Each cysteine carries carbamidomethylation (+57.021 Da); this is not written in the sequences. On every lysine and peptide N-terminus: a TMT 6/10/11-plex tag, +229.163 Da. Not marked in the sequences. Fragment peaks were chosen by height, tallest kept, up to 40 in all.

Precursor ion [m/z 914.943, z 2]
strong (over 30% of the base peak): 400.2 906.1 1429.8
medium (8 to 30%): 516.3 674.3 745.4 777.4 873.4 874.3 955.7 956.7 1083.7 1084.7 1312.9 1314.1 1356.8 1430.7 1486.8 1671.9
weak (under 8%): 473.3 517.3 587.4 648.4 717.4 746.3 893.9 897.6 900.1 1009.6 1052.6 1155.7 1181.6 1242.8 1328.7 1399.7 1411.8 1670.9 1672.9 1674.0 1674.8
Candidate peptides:
* ISAFEMTSMSDPQR [very strong, 99%]
Modifications: only the fixed ones; Molecular formula: C74[13C]4H126N19[15N]O26S2; Share of listed intensity explained: 52%; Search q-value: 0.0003; Protein match: Uncharacterized protein (PAPYR_3552, A0ABQ8ULW4); Residues: 272-285; Neutral mass: 1827.871 Da; Order not shown by the fragments: M6-T7, S8-D11, P12-R14
Interpreted peaks: 400.2 [y3], 473.3 [a3], 648.4 [b4], 777.4 [b5], 906.1 [precursor-H2O²⁺], 1009.6 [b7], 1052.6 [y9], 1181.6 [y10], 1328.7 [y11], 1399.7 [y12], 1411.8 [b11-H2O], 1429.8 [b11], 1430.7 [b11+i], 1486.8 [y13]

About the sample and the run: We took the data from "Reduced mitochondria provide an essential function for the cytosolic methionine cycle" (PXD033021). Organism of origin: Paratrimastix pyriformis. The sample: material: cells; tmt channels: differential centrifugation subcellular fractions (LOPIT). The digest was prepared with trypsin. Fragmentation: CID; instrument: Orbitrap Fusion. The fragment scans are low resolution (about ±0.5 m/z).